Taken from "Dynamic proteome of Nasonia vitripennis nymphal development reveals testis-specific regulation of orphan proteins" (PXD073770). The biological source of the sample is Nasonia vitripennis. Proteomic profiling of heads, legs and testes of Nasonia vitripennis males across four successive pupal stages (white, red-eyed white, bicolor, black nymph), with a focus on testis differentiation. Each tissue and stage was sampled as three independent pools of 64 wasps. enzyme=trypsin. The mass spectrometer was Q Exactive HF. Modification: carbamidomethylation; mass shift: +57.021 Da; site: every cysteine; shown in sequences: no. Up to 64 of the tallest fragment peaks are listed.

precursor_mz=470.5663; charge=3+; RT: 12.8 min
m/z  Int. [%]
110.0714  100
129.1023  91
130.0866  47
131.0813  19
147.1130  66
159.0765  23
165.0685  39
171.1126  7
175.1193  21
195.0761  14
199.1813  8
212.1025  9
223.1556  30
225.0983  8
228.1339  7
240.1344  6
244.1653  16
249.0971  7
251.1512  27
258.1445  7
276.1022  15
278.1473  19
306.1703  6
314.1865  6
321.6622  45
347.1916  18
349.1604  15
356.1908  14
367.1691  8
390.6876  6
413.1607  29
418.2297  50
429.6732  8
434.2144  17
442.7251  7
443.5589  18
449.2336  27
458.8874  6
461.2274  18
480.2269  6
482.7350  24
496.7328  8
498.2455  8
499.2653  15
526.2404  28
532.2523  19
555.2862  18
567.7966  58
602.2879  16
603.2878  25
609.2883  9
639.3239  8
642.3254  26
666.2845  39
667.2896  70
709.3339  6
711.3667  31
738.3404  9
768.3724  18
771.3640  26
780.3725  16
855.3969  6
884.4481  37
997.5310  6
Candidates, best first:
1. M[Oxidation]QHILESHAAEK	99%
Elemental formula: C59H96N18O20S; Error: +0.1 ppm; Cleavages seen: 9 of 11; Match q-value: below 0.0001
Fragment assignments:
- 147.1130: y(1) +K
- 347.1916: y(3) +AE
- 418.2297: y(4) +A
- 555.2862: y(5) +H
- 278.1473: y(5)^2
- 642.3254: y(6) +S
- 321.6622: y(6)^2
- 771.3640: y(7) +E
- 884.4481: y(8) +L
- 442.7251: y(8)^2
- 997.5310: y(9) +I
- 499.2653: y(9)^2
- 567.7966: y(10)^2 +H
- 276.1022: b(2) +M[Oxidation]Q
- 413.1607: b(3) +H
- 526.2404: b(4) +I
- 639.3239: b(5) +L
- 768.3724: b(6) +E
- 855.3969: b(7) +S
- 496.7328: b(8)^2 +H
- 532.2523: b(9)^2 +A
- 129.1023: y(1)-H2O
- 130.0866: y(1)-NH3
- 258.1445: y(2)-H2O
- 434.2144: y(8)-NH3^2
- 212.1025: b(2)-CH4SO
- 349.1604: b(3)-CH4SO
- 498.2455: a(4)
- 449.2336: precursor-CH4SO^3
- 223.1556: internal HI-CO
- 225.0983: internal SH
- 251.1512: internal HI
- 367.1691: internal SHAA
- 110.0714: imm(H)